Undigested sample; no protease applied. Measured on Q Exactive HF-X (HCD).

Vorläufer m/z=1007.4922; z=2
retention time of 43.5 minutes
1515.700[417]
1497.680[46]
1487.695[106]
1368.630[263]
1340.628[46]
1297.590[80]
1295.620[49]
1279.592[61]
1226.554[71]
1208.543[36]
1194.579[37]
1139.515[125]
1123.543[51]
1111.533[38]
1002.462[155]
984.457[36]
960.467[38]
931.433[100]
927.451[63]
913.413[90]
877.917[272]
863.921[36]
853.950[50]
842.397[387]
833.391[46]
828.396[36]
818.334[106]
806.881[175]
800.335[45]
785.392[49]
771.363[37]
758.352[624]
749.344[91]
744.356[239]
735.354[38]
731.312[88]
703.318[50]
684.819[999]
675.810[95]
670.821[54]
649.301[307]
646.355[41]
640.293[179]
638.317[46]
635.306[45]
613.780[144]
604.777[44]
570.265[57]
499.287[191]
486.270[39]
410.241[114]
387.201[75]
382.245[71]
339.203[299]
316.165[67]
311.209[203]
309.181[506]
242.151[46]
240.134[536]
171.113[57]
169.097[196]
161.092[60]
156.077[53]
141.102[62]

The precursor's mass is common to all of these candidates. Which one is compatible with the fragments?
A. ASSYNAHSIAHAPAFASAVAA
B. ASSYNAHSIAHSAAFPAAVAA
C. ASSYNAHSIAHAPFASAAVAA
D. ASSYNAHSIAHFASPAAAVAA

The answer is B.

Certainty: 99%
Fragment annotation:
b14++	684.819
b15++	758.352
int. PAA	240.134
b15	1515.700
b17++	842.397
b13++	649.301
int. PAAV	339.203
b18++	877.917
b14	1368.630
int. PA	169.097
y6	499.287
b13-H2O++	640.293
b16++	806.881
b10	1002.462
b12++	613.780
b11	1139.515
int. PAAVA	410.241
a15	1487.695
b9	931.433
b14-H2O++	675.810
b15-H2O++	749.344
b9-H2O	913.413
b7	731.312
b13	1297.590
int. AAFP	387.201
b12	1226.554
int. AFP	316.165
b19++	927.451
int. PA-CO	141.102
b13-H2O	1279.592
y2	161.092
int. AV	171.113
b11++	570.265
a7	703.318
b15-H2O	1497.680
b17-H2O++	833.391
a14	1340.628
y3-H2O	242.151
b8-H2O	800.335
b12-H2O++	604.777
y7	646.355
a11	1111.533
b10-H2O	984.457
b12-H2O	1208.543